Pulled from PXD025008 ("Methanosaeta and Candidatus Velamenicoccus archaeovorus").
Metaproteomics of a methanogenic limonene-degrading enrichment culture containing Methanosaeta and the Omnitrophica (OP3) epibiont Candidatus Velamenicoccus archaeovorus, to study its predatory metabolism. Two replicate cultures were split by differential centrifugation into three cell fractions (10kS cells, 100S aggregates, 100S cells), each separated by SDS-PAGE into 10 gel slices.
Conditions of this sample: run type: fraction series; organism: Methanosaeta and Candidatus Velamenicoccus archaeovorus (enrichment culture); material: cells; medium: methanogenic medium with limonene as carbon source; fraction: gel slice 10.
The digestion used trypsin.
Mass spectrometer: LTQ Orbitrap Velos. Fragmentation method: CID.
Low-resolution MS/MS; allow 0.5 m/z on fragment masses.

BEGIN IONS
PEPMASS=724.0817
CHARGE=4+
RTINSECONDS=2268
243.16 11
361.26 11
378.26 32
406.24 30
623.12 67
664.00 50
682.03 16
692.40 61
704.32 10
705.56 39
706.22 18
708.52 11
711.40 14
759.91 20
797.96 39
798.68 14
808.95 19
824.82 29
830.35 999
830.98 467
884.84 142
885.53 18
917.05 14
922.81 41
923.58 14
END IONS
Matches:
* GANYPNYAM(+15.99)NVGHQGEYAGITSAAHAGR	0.90
Modifications: oxidation on M9
Theoretical neutral mass: 2892.2998 Da
Precursor mass error: -0.7 ppm
Backbone bonds with an ion: 5 of 27
Interpreted peaks: y21^3 705.56, y23^3 797.96, y24^3 830.35, y25^3 884.84, y26^3 922.81, b4 406.24, a4 378.26